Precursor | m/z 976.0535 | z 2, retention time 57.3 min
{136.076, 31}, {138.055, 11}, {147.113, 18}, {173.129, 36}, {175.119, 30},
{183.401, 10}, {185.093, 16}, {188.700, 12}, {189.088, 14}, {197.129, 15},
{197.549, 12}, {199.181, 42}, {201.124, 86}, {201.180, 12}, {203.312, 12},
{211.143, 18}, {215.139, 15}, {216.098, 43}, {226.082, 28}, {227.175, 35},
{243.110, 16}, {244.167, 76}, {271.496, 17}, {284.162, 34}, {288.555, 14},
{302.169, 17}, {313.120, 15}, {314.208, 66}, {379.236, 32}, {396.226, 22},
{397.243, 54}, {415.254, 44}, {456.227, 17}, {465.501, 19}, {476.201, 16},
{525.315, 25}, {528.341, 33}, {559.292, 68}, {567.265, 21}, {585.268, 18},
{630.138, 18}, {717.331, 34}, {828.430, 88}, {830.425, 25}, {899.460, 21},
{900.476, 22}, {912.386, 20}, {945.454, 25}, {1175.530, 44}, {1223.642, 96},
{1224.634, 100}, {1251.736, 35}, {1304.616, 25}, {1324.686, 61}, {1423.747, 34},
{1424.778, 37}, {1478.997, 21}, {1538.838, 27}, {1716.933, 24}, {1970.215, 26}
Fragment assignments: y1 = 147.113; y2 = 244.167; y5 = 559.292; y8 = 828.430; y9 = 899.460; y12 = 1223.642; y13 = 1324.686; y14 = 1423.747; b2 = 227.175; b3 = 314.208; b4 = 415.254; b5 = 528.341; b4-H2O = 397.243; a2 = 199.181; int IST-H2O = 284.162; int IST = 302.169; int PLNA = 396.226; int PATPSM = 585.268
Best candidate: LISTLVTPLNAPATPSMPK
Estimated confidence: confident
Modifications: none
Monoisotopic mass: 1950.0860 Da
Mass error: +3.3 ppm
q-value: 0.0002
Precursor neutral mass: 1950.092 Da
Stretches of unproven order: P8-N10, P12-T14, P15-M17

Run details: Protease used: trypsin. Method used for fragmentation: HCD.